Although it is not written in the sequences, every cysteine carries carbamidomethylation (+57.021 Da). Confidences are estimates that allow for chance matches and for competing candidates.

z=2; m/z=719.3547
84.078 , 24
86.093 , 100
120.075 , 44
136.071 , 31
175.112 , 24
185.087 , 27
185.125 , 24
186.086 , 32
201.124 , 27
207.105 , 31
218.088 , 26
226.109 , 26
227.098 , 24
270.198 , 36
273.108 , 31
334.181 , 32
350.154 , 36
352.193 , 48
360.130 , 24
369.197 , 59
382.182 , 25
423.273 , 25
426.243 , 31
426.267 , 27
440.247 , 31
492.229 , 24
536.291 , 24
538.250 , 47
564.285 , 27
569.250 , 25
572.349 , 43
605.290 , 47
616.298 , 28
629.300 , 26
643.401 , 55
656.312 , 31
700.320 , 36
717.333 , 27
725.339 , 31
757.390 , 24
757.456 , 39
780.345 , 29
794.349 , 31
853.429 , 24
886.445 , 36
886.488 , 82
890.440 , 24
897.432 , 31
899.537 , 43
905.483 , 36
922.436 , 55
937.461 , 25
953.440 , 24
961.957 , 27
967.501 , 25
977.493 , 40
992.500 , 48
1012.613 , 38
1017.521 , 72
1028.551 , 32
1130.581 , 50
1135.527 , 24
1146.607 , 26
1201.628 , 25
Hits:
* YIGFAPCIFHGR (confidence 90%)
Calculated monoisotopic mass: 1436.7023 Da
Intensity explained: 8%
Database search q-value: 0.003
Taxon: Homo sapiens
Residues the ladder does not order: Y1-G3, F4-A5, P6-I8, H10-R12
Fragment annotation:
ion	m/z
b3	334.181
y3	369.197
y7	886.445
b8	922.436

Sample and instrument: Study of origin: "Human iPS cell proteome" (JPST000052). Material from Homo sapiens was analysed. Sample conditions: strain: 201B7 (induced pluripotent stem cell line); material: cells. Proteins were subjected to digestion with trypsin. Instrument = TripleTOF 5600.